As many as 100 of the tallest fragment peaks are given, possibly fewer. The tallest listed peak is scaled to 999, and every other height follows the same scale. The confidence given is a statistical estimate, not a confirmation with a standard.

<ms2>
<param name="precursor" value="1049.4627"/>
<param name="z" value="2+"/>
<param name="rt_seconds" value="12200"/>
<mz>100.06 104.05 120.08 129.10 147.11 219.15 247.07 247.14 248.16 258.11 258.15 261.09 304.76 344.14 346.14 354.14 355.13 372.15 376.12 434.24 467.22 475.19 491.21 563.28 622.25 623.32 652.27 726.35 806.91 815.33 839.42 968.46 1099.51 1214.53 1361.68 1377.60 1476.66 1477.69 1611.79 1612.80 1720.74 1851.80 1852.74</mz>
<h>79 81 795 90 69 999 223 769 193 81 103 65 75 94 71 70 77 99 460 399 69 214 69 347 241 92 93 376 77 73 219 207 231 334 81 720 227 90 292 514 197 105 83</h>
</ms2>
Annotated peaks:
147.11,y1 +K
248.16,y2 +T
434.24,y3 +W
563.28,y4 +E
726.35,y5 +Y
839.42,y6 +L
968.46,y7 +E
1099.51,y8 +M
1214.53,y9 +D
1377.60,y10 +Y
1476.66,y11 +V
1720.74,y13 +DE
1851.80,y14 +M
247.14,b2 +FV
622.25,b5 +MDE
129.10,y1-H2O
219.15,a2
247.07,internal MD
344.14,internal DEV
346.14,internal VMD
376.12,internal MDE
475.19,internal VMDE
104.05,immonium M
120.08,immonium F
Peptide: FVMDEVYDMELYEWTK
Certainty: 99%
Runners-up: none close
Elemental formula: C97H136N18O30S2; Calculated mass: 2096.9111 Da; Intensity explained: 78%; Bond coverage: 13 of 15; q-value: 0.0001; Residues whose order the peaks leave open: F1-V2, D4-E5

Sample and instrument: The protease here was trypsin. The mass spectrometer was Q Exactive.